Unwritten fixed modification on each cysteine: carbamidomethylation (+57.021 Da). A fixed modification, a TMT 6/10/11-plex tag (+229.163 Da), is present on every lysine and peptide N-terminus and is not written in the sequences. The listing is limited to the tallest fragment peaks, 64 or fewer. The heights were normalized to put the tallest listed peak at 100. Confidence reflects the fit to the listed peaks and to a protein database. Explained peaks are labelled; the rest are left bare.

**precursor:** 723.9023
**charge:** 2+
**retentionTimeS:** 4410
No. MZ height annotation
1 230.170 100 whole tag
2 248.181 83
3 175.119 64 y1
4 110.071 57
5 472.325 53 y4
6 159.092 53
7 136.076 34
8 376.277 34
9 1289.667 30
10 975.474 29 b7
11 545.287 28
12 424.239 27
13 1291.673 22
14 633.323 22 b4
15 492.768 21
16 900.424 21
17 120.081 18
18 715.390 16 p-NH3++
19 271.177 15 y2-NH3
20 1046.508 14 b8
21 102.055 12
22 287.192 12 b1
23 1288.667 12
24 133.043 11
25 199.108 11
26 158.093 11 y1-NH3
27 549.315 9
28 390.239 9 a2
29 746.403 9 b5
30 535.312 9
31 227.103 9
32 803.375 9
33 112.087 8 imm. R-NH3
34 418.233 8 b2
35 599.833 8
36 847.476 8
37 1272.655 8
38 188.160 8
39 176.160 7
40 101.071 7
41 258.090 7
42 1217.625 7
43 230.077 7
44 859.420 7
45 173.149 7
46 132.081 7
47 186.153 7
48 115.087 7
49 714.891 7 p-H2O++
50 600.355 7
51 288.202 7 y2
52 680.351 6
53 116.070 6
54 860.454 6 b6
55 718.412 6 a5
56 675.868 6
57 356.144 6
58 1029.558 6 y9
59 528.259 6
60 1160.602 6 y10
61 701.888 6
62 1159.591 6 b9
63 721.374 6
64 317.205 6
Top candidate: GMTNINDALLR - 99%
PTMs: only the fixed ones; Theoretical neutral mass: 1445.7863 Da; Backbone bonds with an ion: 9 of 10; Protein match: Inter-alpha-trypsin inhibitor heavy chain H3 (ITIH3, P56652); Neutral mass: 1445.790 Da; Order taken from the database: T3-N4

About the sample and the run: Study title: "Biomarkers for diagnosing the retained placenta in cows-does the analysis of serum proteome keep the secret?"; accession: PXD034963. The biological material was derived from Bos taurus. Sample conditions: material: serum; time: 12-24 h after calving; mixed groups: retained placenta and physiologic puerperium samples plus pooled internal standard. Proteins were subjected to digestion with trypsin. These spectra were measured on Q Exactive.